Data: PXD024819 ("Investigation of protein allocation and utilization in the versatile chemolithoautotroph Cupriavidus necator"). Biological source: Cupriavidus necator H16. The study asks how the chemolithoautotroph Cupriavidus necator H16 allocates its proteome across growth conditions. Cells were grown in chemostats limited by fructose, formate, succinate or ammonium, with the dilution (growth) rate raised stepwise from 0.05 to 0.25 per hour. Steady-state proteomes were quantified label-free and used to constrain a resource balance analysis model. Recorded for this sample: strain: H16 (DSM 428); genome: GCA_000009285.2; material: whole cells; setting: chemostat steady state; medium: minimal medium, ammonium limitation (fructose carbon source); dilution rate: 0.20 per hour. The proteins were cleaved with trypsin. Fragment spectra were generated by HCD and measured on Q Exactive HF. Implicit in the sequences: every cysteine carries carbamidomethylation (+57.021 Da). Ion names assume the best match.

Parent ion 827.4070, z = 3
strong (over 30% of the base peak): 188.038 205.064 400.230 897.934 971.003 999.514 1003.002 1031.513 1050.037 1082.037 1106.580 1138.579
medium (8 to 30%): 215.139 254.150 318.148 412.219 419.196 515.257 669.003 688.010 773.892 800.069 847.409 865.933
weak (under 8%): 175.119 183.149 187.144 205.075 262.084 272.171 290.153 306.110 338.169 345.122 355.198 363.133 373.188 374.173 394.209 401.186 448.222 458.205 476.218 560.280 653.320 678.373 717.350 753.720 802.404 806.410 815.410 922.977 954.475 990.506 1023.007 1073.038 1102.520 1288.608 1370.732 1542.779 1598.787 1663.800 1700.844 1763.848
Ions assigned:
205.064 b2
1031.513 y17++
999.514 y17-CH4SO++
1082.037 y18++
1050.037 y18-CH4SO++
1003.002 y16++
971.003 y16-CH4SO++
400.230 y3
897.934 y14++
1138.579 y19++
1106.580 y19-CH4SO++
318.148 b3
865.933 y14-CH4SO++
515.257 y4
419.196 b4
215.139 internal LT
847.409 y13++
773.892 y12++
254.150 b3-CH4SO
412.219 b5-CH4SO
355.198 b4-CH4SO
815.410 y13-CH4SO++
653.320 y10++
954.475 y15++
476.218 b5
717.350 y11++
401.186 b4-H2O
1073.038 y18-H2O++
187.144 internal LT-CO
1023.007 y17-NH3++
272.171 y2
175.119 y1
290.153 a3
448.222 a5
1102.520 y9-NH3
458.205 b5-H2O
1288.608 y10-NH3
560.280 y9++
First choice: GM(+15.99)LTGPITM(+15.99)LQWSFVRDDQPR (99%)
PTMs: oxidation on M2 and oxidation on M9
Calculated monoisotopic mass: 2479.1988 Da
Share of listed intensity explained: 84%
Backbone bonds with an ion: 15 of 20
Neutral mass: 2479.199 Da